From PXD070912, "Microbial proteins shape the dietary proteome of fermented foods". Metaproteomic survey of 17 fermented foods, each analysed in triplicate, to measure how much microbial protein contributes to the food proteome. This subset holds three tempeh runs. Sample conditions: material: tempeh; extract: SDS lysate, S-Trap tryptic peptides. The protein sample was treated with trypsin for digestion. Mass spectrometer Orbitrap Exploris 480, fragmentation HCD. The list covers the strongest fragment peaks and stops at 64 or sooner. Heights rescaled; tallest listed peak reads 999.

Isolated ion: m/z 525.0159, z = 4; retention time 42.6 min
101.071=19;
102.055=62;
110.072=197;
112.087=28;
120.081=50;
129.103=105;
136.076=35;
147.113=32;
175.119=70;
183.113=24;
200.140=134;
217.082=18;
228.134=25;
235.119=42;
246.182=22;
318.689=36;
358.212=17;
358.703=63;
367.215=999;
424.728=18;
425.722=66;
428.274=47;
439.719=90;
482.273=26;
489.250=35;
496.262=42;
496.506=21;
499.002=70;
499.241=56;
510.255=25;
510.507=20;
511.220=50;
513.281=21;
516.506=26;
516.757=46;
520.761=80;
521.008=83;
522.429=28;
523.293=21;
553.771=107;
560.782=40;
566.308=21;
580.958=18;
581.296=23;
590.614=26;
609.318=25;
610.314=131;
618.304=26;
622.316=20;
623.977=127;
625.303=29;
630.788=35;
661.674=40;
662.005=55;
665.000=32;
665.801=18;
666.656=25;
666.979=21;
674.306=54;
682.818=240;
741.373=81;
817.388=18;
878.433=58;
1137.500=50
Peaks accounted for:
y1 +R	175.119
y3 +PR	428.274
y5 2+ +HA	318.689
y6 2+ +P	367.215
y7 2+ +D	424.728
y8 2+ +E	489.250
y9 2+ +E	553.771
y10 2+ +L	610.314
y14 3+	580.958
y15 3+ +E	623.977
y16 3+ +L	661.674
y16 4+	496.506
b2 +NL	228.134
b4 +ER	513.281
b6 +PM	741.373
b7 +H	878.433
b7 2+	439.719
b8 2+ +L	496.262
b9 2+ +E	560.782
b10 2+ +E	625.303
b11 2+ +D	682.818
y6-NH3 2+	358.703
b11-NH3 2+	674.306
a2	200.140
prec-NH3 4+	520.761
int PH	235.119
immonium E	102.055
immonium H	110.072
immonium R-NH3	112.087
prec-NH3 4+ iso1	521.008
y14 3+ iso1	581.296
y16 3+ iso1	662.005
Candidate peptides:
1. NLERPMHLEEDPHAPRR (prob. 99%)
Intensity explained: 74% | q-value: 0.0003 | Observed mass: 2096.034 Da | Specificity: one end was not made by the enzyme